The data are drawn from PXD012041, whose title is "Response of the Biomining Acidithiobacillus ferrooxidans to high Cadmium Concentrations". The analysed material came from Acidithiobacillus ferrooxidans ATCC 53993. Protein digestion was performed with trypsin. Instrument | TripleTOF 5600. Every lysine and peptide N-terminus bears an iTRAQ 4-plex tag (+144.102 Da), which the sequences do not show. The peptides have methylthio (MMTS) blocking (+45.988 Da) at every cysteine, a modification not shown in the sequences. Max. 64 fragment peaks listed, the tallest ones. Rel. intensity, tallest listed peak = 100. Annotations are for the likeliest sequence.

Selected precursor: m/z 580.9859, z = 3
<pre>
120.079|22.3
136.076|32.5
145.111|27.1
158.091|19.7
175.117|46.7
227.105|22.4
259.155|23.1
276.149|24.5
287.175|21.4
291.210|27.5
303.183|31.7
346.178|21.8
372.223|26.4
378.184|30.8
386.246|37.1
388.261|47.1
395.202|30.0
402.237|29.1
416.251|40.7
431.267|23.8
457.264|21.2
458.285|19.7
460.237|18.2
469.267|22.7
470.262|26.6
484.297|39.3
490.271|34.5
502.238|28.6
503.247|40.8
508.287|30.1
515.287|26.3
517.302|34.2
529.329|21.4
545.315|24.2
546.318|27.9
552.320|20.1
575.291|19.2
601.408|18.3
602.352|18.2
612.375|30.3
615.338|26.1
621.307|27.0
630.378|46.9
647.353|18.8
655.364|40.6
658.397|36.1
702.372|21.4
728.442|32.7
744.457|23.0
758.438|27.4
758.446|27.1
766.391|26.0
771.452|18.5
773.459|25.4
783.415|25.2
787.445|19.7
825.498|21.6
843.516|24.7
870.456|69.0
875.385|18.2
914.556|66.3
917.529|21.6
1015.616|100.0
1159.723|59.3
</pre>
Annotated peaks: y1+ +R = 175.117, y3+ +GY = 395.202, y4+ +L = 508.287, y5+ +F = 655.364, y6+ +Q = 783.415, y7+ +S = 870.456, b4+ = 630.378, b5+ +Q = 758.438, y1-NH3+ = 158.091, y3-NH3+ = 378.184, y6-NH3+ = 766.391, b3-NH3+ = 484.297, imm. F = 120.079, imm. Y = 136.076, whole tag = 145.111
Sequence: SRLEQISQFLGYR, high, 99%
Chemical formula: C75[13C]3H125N22[15N]O22
Matched intensity: 27%
Measured neutral mass: 1739.936 Da